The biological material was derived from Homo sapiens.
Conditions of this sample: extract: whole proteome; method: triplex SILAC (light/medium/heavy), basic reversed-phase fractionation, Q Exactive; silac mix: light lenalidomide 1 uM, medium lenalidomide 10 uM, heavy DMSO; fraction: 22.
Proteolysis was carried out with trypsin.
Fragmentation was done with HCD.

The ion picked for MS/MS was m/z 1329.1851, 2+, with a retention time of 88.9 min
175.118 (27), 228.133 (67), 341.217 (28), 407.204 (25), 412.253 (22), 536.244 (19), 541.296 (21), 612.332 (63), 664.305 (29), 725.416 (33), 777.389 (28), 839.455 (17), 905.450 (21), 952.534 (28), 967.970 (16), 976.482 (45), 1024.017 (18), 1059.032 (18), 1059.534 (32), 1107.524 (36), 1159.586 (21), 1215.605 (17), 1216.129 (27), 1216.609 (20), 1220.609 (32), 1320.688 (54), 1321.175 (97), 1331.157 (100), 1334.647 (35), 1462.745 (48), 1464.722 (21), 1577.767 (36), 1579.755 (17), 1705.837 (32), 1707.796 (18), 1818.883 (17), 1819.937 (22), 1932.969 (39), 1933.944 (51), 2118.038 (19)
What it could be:
- VQIAEAINLQDKNLMAQLQETMR [high, 99%]
Mods: none
Elemental formula: C112H193N33O37S2
Calculated mass: 2656.3677 Da
Share of listed intensity explained: 59%
From protein: GTPase-activating protein and VPS9 domain-containing protein 1 (GAPVD1, Q14C86)
Organism: Homo sapiens
Order taken from the database: V1-Q2, T21-M22
Labelled peaks: y1+ 175.118, b2+ 228.133, b3+ 341.217, y3+ 407.204, b4+ 412.253, y4+ 536.244, b5+ 541.296, b6+ 612.332, y5+ 664.305, b7+ 725.416, y6+ 777.389, b8+ 839.455, y7+ 905.450, b9+ 952.534, y8+ 976.482, y18++ 1059.032, y18++ isotope 1059.534, y9+ 1107.524, y10+ 1220.609, y11+ 1334.647, y12+ 1462.745, y13+ 1577.767, y14+ 1705.837, y16+ 1932.969